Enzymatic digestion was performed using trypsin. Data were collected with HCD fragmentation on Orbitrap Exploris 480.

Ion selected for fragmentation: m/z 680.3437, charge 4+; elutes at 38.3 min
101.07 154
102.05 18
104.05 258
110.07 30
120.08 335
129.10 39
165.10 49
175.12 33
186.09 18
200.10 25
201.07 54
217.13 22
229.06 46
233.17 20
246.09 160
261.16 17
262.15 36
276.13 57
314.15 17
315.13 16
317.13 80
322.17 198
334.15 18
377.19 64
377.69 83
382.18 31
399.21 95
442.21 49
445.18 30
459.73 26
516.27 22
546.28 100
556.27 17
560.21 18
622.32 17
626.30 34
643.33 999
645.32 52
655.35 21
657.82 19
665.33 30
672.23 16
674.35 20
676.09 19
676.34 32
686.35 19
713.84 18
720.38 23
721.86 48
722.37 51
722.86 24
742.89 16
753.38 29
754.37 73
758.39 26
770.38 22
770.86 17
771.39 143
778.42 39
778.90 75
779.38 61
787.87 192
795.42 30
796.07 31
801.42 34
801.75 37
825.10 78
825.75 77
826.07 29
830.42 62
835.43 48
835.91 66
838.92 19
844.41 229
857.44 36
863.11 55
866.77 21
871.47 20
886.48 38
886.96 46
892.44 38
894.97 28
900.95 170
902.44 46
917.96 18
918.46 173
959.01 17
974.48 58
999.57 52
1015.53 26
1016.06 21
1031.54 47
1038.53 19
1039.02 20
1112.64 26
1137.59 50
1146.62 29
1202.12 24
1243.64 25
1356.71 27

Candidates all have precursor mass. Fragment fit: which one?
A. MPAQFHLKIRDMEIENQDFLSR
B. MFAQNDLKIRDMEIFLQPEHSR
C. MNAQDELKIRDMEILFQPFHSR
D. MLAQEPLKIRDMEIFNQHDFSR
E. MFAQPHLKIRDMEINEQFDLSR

Choice C (MNAQDELKIRDMEILFQPFHSR). Ion matches (b and y): 3 for A, 6 for B, 29 for C, 6 for D and 3 for E.

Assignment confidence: 99%
Peaks accounted for: 175.12 = y1, 262.15 = y2, 399.21 = y3, 200.10 = y3^2, 546.28 = y4, 643.33 = y5, 322.17 = y5^2, 771.39 = y6, 918.46 = y7, 459.73 = y7^2, 1031.54 = y8, 516.27 = y8^2, 894.97 = y14^2, 959.01 = y15^2, 720.38 = y17^3, 1137.59 = y18^2, 801.42 = y19^3, 825.10 = y20^3, 863.11 = y21^3, 246.09 = b2, 317.13 = b3, 445.18 = b4, 560.21 = b5, 657.82 = b11^2, 787.87 = b13^2, 844.41 = b14^2, 900.95 = b15^2, 974.48 = b16^2, 1038.53 = b17^2, 382.18 = y3-NH3, 626.30 = y5-NH3, 753.38 = y6-H2O, 754.37 = y6-NH3, 377.19 = y6-H2O^2, 377.69 = y6-NH3^2, 229.06 = b2-NH3, 672.23 = b6-NH3, 892.44 = b15-NH3^2, 676.09 = parent-NH3^4, 186.09 = int NA, 233.17 = int LF-CO, 261.16 = int LF, 276.13 = int FQ, 314.15 = int NAQ, 315.13 = int AQD, 101.07 = imm. Q, 102.05 = imm. E, 104.05 = imm. M, 110.07 = imm. H, 120.08 = imm. F, 676.34 = parent-NH3^4 13C